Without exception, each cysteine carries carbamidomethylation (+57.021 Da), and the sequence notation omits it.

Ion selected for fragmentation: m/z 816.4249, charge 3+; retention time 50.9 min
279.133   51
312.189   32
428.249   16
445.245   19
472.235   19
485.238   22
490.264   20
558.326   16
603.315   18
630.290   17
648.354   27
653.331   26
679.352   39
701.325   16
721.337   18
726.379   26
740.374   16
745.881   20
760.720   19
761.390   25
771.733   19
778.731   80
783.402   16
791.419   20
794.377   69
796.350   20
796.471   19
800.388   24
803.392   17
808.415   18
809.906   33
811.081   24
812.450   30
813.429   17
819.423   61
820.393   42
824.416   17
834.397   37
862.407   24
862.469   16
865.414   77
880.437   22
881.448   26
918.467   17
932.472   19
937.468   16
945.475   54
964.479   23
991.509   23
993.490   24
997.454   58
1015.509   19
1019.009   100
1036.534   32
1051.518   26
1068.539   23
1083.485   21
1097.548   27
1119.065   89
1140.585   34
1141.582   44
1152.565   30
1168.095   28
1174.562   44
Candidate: LPTVFQDRPQLTSVADNLNYR - 0.99
Modified residues: none
Molecular formula: C108H171N31O34
Share of listed intensity explained: 40%
Bond coverage: 13 of 20
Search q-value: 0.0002
Observed mass: 2446.253 Da
Stretches of unproven order: D7-R8, P9-L11, N17-R21
Peak assignments: 312.189: b3, 445.245: internal PTVF, 558.326: b5, 648.354: b11^2, 679.352: y5, 745.881: y13^2, 778.731: y20^3, 783.402: b7-H2O, 794.377: y6, 865.414: y7, 881.448: y15^2, 945.475: y16^2, 964.479: y8, 1019.009: y17^2, 1051.518: y9, 1068.539: y18^2, 1119.065: y19^2, 1152.565: y10

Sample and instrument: Sampled organism(s): Arabidopsis thaliana. The enzyme used for digestion was trypsin. For these measurements the instrument was maXis.